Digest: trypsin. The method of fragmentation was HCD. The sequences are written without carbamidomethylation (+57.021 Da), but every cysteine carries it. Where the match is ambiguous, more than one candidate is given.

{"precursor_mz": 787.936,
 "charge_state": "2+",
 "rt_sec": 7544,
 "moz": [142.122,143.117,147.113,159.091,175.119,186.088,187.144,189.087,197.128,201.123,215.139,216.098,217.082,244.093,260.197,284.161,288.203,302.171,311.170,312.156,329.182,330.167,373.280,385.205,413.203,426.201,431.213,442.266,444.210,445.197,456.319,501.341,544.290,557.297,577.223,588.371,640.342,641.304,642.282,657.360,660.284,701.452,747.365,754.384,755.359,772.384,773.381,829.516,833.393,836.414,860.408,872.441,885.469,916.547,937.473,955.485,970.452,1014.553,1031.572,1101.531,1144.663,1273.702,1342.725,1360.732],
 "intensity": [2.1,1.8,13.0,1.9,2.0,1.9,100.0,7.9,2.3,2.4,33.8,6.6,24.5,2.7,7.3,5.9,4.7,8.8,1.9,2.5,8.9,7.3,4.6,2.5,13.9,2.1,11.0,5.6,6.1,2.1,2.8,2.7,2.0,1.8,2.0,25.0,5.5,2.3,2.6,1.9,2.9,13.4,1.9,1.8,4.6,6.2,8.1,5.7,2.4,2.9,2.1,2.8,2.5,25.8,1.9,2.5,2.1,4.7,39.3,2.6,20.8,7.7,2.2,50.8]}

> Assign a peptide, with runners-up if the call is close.
TISEIDSQISQLIK
Confidence: high, 99%

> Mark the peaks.
147.113 (y1), 260.197 (y2), 373.280 (y3), 501.341 (y4), 588.371 (y5), 701.452 (y6), 829.516 (y7), 916.547 (y8), 1031.572 (y9), 1144.663 (y10), 1273.702 (y11), 1360.732 (y12), 215.139 (b2), 302.171 (b3), 431.213 (b4), 1014.553 (y9-NH3), 1342.725 (y12-H2O), 197.128 (b2-H2O), 284.161 (b3-H2O), 413.203 (b4-H2O), 187.144 (a2), 189.087 (int. SE-CO), 201.123 (int. IS), 216.098 (int. SQ), 217.082 (int. SE), 311.170 (int. SQI-H2O), 312.156 (int. ISE-H2O), 329.182 (int. SQI), 330.167 (int. ISE), 442.266 (int. ISQL), 444.210 (int. IDSQ)

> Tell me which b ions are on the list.
b2, b3 and b4.

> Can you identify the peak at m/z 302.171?
The signal at m/z 302.171 is annotated b3: the first 3 residues (TIS), charge 1+.

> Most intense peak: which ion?
Identity of m/z 187.144: a2 - the first 2 residues (TI), charge 1+, minus CO.

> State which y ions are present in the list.
y1, y2, y3, y4, y5, y6, y7, y8, y9, y10, y11 and y12.